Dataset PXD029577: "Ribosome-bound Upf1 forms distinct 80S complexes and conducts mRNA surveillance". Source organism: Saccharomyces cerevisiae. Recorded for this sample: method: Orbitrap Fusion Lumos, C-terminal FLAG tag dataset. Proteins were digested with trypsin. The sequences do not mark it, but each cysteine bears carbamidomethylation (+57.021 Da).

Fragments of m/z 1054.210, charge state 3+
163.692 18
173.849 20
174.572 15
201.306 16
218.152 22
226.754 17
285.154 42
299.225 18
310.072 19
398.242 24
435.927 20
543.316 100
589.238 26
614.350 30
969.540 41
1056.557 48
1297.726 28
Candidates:
1. GVQLLSSYVTDELGIQCGALSGANLAPEVAK	0.90
Modified residues: only the fixed ones
Calculated monoisotopic mass: 3159.6122 Da
Cleavages seen: 8 of 30
Source protein: Glycerol-3-phosphate dehydrogenase [NAD(+)] 2, mitochondrial (GPD2, P41911)
Residues: 209-239
Protein's organism: Saccharomyces cerevisiae
Precursor neutral mass: 3159.608 Da
Annotation:
y(2)	218.152
b(3)	285.154
b(4)	398.242
y(5)	543.316
y(6)	614.350
y(10)	969.540
y(11)	1056.557
y(14)	1297.726